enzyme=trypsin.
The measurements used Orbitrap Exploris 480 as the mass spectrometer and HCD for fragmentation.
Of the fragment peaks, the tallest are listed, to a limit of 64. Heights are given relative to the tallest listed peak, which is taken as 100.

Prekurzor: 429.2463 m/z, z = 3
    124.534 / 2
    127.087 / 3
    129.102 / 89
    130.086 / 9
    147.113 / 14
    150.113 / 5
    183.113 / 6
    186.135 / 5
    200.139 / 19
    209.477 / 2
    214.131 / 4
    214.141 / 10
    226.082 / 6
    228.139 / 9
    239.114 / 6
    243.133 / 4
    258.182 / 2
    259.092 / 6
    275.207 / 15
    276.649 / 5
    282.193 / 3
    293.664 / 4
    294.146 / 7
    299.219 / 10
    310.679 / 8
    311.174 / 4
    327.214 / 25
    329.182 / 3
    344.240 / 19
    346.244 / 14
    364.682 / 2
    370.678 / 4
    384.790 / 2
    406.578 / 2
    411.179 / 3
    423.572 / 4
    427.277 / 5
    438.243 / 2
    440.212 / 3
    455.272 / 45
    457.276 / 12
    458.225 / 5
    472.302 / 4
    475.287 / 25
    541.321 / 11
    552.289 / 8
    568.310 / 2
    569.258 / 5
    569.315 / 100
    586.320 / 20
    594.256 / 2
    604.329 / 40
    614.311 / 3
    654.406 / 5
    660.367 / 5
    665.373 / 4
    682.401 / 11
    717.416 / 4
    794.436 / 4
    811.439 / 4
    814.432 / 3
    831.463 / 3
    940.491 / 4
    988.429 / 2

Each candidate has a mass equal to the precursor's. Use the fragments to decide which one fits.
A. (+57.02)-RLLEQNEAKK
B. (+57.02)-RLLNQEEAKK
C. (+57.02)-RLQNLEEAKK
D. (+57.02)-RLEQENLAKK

It is C, (+57.02)-RLQNLEEAKK. Totals of matched b and y ions: 8 for A, 10 for B, 15 for C and 6 for D.

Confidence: good
Fragment ions:
- 569.315: b4
- 129.102: y1-H2O
- 455.272: b3
- 604.329: y5
- 327.214: b2
- 475.287: y4
- 586.320: y5-H2O
- 200.139: int. AK
- 275.207: y2
- 147.113: y1
- 346.244: y3
- 457.276: y4-H2O
- 541.321: a4
- 682.401: b5
- 299.219: a2
- 130.086: y1-NH3
- 228.139: b3²⁺
- 552.289: b4-NH3
- 259.092: int. EE
- 654.406: a5
- 186.135: a1
- 427.277: a3
- 458.225: int. EEAK
- 276.649: b4-NH3²⁺
- 665.373: b5-NH3
- 293.664: y5-H2O²⁺
- 717.416: y6
- 214.131: b1
- 423.572: prec-NH3³⁺
- 311.174: int. EAK-H2O
- 940.491: b7
- 243.133: int. LE
- 811.439: b6
- 814.432: y7-NH3
- 831.463: y7
- 329.182: int. EAK
- 258.182: y2-NH3
- 438.243: b3-NH3